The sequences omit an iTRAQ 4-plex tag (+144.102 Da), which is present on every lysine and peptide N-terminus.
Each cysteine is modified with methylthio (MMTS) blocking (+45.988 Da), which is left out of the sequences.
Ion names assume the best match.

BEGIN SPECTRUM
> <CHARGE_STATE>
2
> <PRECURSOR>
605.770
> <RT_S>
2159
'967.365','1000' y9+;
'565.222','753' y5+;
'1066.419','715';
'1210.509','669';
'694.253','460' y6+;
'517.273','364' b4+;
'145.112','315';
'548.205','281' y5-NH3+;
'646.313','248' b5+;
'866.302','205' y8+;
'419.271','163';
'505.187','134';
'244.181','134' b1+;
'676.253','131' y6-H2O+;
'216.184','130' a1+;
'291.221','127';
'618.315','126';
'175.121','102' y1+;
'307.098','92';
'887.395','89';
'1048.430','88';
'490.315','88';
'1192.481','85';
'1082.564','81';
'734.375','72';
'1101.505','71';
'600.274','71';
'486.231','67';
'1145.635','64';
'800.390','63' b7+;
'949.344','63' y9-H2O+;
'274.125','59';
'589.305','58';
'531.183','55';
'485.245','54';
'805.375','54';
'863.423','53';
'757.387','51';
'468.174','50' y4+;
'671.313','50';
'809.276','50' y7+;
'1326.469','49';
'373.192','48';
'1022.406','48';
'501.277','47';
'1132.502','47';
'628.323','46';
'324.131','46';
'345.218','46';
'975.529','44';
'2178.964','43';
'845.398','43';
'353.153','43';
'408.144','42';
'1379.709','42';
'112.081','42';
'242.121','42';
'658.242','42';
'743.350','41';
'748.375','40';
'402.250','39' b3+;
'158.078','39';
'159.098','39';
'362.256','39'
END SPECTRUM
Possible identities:
1. VTGDEPGSCR (0.99)
Molecular formula: C44[13C]3H79N14[15N]O18S2
Calculated monoisotopic mass: 1209.5240 Da
Cleavages seen: 8 of 9
Neutral mass: 1209.525 Da

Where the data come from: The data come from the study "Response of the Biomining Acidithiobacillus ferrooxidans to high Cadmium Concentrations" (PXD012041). Source species: Acidithiobacillus ferrooxidans ATCC 53993. Sample details: strain: ATCC 53993; material: cells; itraq mix: control (114), adapted to 100 mM CdSO4 (115), 60 min shock in 75 mM CdSO4 (116). Digestion protease: trypsin. Acquisition was done on TripleTOF 5600.